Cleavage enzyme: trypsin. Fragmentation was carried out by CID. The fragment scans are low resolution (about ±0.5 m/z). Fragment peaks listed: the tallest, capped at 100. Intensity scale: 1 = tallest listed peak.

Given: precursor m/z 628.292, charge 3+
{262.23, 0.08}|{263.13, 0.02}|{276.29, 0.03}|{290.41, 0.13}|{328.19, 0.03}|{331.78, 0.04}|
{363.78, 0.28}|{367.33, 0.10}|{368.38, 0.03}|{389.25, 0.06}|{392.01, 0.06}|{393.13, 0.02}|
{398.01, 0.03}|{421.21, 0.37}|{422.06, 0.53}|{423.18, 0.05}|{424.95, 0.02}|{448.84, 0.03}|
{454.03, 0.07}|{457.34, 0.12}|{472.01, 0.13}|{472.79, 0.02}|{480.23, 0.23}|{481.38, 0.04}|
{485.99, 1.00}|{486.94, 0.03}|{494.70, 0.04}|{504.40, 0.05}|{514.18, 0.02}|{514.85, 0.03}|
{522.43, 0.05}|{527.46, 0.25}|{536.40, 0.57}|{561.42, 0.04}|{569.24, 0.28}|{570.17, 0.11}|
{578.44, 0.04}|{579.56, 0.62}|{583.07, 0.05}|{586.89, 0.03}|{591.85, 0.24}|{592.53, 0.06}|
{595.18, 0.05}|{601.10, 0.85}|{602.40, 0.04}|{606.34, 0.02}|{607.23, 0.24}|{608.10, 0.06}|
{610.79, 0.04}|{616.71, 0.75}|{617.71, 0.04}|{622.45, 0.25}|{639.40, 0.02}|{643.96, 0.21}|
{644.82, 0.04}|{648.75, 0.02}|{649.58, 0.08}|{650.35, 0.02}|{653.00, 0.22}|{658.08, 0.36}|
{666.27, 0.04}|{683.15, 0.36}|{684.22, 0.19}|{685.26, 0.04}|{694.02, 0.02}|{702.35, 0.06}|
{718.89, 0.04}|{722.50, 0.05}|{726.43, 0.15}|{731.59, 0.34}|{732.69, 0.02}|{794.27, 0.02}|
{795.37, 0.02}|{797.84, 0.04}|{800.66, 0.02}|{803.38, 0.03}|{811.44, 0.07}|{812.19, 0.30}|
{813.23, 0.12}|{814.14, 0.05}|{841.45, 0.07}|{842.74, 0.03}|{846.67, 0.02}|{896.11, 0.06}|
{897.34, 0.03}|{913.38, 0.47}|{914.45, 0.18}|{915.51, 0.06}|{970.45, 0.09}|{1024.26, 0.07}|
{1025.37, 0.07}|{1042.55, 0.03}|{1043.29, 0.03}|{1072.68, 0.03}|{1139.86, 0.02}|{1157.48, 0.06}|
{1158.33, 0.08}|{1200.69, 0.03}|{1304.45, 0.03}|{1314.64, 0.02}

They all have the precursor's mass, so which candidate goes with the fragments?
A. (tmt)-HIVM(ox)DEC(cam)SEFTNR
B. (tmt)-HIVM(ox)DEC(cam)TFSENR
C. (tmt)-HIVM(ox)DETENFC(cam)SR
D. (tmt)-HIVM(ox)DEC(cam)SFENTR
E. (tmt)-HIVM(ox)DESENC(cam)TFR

Answer: C
Matched ions (b and y): 19 for A, 19 for B, 29 for C, 20 for D and 20 for E.

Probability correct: 99%
Fragment ions: y2 262.23, b3^2 290.41, b4^2 363.78, b1 367.33, b1 13C 368.38, b5^2 421.21, y3 422.06, y3 13C 423.18, y7^2 457.34, b2 480.23, b2 13C 481.38, b6^2 485.99, b7-18^2 527.46, b7^2 536.40, y4 569.24, y4 13C 570.17, y9^2 or b3 579.56, b8-18^2 591.85, b8^2 601.10, precursor-18^3 622.45, y10-18^2 643.96, y10^2 653.00, b9^2 658.08, y5 683.15, y5 13C 684.22, y11^2 702.35, b4 726.43, b10^2 731.59, b11^2 811.44, y6 812.19, y6 13C 813.23, b5 841.45, y7 913.38, y7 13C 914.45, b6 970.45, y9 1157.48, y10 1304.45, b9 1314.64